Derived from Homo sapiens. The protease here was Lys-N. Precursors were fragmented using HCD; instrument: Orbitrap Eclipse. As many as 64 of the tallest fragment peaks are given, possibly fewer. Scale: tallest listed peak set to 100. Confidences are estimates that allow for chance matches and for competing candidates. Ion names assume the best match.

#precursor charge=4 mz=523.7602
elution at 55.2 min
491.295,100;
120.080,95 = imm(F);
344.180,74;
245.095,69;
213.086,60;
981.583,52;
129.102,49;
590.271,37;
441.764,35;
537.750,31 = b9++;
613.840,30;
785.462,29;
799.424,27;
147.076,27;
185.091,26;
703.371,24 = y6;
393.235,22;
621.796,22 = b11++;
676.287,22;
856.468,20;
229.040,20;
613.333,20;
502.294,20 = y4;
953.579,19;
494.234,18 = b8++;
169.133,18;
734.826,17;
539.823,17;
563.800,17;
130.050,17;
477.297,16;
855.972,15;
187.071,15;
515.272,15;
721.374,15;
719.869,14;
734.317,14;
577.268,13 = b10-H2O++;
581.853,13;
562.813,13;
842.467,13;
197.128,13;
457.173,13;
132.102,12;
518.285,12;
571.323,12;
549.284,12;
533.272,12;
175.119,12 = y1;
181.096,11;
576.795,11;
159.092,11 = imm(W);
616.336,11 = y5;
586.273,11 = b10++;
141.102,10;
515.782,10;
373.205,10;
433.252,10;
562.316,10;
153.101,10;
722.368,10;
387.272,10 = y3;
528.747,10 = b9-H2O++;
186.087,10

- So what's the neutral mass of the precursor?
  Taking the proton mass 1.00728 off the m/z and then multiplying by 4 gives 2091.012 Da.

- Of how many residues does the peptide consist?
  Number of residues: 18.

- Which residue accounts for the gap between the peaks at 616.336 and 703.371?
  The match is serine (S): gap 87.035, residue mass 87.032.

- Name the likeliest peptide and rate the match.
  KEARNSWDSPAFSNDVIR
Estimated confidence: 0.99

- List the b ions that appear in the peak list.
  b8, b9, b10 and b11.

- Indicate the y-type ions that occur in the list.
  y1, y3, y4, y5 and y6.